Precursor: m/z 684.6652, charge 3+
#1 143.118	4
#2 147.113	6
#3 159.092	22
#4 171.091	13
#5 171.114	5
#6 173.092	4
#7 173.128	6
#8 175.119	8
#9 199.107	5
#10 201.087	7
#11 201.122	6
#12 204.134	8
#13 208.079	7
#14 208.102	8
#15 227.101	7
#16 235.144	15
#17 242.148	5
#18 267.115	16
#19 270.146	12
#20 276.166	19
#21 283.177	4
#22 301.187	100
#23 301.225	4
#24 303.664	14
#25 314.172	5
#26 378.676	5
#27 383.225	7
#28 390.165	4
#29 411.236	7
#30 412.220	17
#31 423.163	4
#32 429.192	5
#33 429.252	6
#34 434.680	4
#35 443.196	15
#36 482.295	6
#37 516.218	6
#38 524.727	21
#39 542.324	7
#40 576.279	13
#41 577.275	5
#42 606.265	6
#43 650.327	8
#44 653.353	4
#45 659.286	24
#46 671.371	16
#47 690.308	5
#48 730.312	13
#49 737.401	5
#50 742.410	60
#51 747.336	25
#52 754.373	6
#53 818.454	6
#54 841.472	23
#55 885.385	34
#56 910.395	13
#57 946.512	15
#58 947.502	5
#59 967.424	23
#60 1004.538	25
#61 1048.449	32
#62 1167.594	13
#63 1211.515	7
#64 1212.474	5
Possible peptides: {"MGNGKGNPEYYVAEIQPGK": "99%"}
Calculated monoisotopic mass: 2050.9782 Da | Mass error: -2.2 ppm | Bond coverage: 13 of 18 | Measured neutral mass: 2050.974 Da | Order not fixed by the main ion series: M1-G6
Interpreted peaks:
ion	m/z
y3	301.187
y7	742.410
b9	885.385
b10	1048.449
y9	1004.538
b7	659.286
y8	841.472
b10(2+)	524.727
y4-NH3	412.220
y6	671.371
b9(2+)	443.196
y10	1167.594
y2	204.134
y5	542.324
internal-PE	227.101
y4-H2O	411.236
internal-AE	201.087
b11	1211.515
y1	147.113
b10-NH3(2+)	516.218
y13(2+)	754.373
y4	429.252
b11(2+)	606.265
b8(2+)	378.676
internal-IQ	242.148
internal-PE-CO	199.107
internal-VA	171.114
internal-AEI	314.172
y3-H2O	283.177
y6-H2O	653.353
b9-NH3(2+)	434.680
internal-PEY	390.165
internal-VA-CO	143.118
internal-AE-CO	173.092

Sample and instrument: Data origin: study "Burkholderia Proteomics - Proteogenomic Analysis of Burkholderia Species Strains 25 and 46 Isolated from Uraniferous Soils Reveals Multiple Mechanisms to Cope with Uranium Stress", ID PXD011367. The biological source of the sample is Burkholderia sp. H5.7(2011). Conditions of this sample: strain: SRS-46; genome: SAMN08567954; material: cells; treatment: uranyl nitrate; dose: 1000 µM uranium; time: 1 day; medium: 4 M medium with 0.04% yeast extract. Proteolysis: trypsin. Spectra from Q Exactive.